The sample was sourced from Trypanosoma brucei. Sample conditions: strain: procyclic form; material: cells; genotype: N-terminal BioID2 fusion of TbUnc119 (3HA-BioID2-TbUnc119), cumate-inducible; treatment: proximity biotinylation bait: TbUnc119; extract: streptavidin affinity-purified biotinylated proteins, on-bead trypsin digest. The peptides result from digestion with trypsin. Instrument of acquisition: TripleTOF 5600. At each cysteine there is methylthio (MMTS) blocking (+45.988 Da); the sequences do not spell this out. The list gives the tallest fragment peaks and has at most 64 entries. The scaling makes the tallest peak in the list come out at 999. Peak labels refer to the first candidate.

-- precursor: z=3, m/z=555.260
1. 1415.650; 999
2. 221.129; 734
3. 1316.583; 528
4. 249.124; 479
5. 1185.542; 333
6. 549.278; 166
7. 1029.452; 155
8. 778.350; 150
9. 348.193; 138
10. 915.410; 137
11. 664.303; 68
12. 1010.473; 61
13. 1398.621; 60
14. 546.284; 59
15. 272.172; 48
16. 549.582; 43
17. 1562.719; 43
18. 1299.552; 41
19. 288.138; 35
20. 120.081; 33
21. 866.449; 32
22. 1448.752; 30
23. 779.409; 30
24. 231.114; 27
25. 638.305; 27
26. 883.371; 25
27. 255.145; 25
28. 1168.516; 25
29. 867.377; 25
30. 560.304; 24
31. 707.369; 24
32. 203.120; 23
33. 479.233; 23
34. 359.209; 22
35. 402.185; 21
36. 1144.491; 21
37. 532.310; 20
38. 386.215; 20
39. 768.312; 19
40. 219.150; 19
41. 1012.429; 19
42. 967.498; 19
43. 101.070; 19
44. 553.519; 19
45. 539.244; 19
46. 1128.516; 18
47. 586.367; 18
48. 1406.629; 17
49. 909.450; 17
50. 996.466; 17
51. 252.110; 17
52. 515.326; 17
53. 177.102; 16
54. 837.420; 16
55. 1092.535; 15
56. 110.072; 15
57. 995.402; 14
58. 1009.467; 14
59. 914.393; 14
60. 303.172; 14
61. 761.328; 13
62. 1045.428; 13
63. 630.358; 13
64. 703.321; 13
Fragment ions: imm. H at 110.07; imm. F at 120.08; a2 at 221.13; b2-H2O at 231.11; b2 at 249.12; internal NH at 252.11; y2-NH3 at 255.15; y2 at 272.17; internal VMG at 288.14; b3 at 348.19; y3 at 386.22; b4 at 479.23; y4 at 549.28; p-NH3³⁺ at 549.58; y5 at 664.30; y6-NH3 at 761.33; y6 at 778.35; y7 at 915.41; y8-NH3 at 1012.43; y8 at 1029.45; y9 at 1128.52; y10-NH3 at 1168.52; y10 at 1185.54; y11-NH3 at 1299.55; y11 at 1316.58; y12-NH3 at 1398.62; y12 at 1415.65; y13 at 1562.72
Proposed peptides:
  TFVMGVNHNDYNPR: very strong
Modified residues: none
Calculated mass: 1662.7573 Da
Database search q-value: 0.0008
Neutral mass: 1662.758 Da
Order not fixed by the main ion series: P13-R14